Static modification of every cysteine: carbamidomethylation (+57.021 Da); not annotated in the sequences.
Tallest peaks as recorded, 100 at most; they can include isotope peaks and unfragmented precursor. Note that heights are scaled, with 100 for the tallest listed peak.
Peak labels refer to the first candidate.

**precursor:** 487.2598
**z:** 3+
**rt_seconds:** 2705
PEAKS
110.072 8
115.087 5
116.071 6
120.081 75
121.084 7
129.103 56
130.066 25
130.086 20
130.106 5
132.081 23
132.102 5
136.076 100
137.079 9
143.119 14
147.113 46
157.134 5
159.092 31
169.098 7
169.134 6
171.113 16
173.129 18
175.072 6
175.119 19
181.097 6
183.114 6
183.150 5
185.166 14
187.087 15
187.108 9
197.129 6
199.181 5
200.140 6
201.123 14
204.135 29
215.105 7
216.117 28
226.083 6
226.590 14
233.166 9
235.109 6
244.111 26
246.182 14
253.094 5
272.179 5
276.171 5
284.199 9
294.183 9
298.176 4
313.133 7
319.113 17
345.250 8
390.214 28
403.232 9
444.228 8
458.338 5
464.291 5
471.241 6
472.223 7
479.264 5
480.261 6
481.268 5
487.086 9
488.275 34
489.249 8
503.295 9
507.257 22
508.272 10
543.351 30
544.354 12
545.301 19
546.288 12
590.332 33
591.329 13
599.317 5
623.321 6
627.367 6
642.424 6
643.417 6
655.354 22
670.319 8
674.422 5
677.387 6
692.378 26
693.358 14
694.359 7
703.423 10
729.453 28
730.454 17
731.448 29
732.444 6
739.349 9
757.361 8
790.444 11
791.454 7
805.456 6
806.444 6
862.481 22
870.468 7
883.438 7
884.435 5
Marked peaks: 120.081 (F immonium), 121.084 (F immonium iso1), 129.103 (y1-18), 130.086 (y1-17), 130.106 (y1-18 iso1), 136.076 (Y immonium), 137.079 (Y immonium iso1), 147.113 (y1), 159.092 (W immonium), 187.108 (y2-17), 204.135 (y2), 390.214 (y3), 444.228 (int. SLWG), 479.264 (a5), 489.249 (b5-18), 503.295 (y4), 507.257 (b5), 590.332 (y5), 670.319 (b6), 703.423 (y6), 739.349 (b7-18), 757.361 (b7), 790.444 (y7), 791.454 (y7 iso1)
Match: KSGSFYSLSLWGK
Match probability: 99%
Modifications: none
Monoisotopic mass: 1458.7507 Da
Share of listed intensity explained: 40%
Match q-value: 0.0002
Protein: NAD(P)H-quinone oxidoreductase subunit 5, chloroplastic (ndhF, P56752)
Position in protein: 469-481
Measured neutral mass: 1458.758 Da

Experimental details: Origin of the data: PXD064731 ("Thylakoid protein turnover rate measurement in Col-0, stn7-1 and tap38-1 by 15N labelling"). Taxon: Arabidopsis thaliana. Experimental condition: strain: Col-0; genotype: wild type; treatment: 15N metabolic labelling. The proteins were cleaved with trypsin. Spectra from Orbitrap Exploris 240, fragmentation method HCD.